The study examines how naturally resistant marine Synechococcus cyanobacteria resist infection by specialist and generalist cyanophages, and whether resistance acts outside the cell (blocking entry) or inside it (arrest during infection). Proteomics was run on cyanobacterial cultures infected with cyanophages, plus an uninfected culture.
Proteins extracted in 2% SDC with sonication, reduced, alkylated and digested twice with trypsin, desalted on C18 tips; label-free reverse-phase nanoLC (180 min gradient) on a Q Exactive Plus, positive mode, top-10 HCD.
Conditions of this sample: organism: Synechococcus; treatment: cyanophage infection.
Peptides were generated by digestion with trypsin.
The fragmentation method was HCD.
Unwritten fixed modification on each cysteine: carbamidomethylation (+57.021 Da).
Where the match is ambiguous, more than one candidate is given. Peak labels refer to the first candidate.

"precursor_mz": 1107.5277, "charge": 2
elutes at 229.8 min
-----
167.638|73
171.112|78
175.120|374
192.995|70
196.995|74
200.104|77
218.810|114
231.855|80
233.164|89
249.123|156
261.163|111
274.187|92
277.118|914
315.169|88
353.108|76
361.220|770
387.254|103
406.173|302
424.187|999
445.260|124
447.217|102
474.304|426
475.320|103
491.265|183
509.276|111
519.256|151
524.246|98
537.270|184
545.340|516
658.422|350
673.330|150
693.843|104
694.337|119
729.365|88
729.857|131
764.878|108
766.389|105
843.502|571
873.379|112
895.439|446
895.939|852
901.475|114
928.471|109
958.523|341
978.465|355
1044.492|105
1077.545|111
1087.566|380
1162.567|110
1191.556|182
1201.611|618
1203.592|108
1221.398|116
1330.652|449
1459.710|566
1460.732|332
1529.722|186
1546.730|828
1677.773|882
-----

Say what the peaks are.
y_1+ 175.120
a_2+ 249.123
y_2+ 274.187
b_2+ 277.118
y_3+ 361.220
b_3-H2O+ 406.173
b_3+ 424.187
y_4+ 474.304
a_4+ 509.276
b_4-H2O+ 519.256
b_4+ 537.270
y_5+ 545.340
y_6+ 658.422
y_8+ 843.502
y_16++ 895.939
y_9+ 958.523
y_10+ 1087.566
y_11+ 1201.611
y_12+ 1330.652
y_13+ 1459.710
y_14-NH3+ 1529.722
y_14+ 1546.730
y_15+ 1677.773

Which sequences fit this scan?
- EFFIMSEENEDGQLALSVR, probability 99%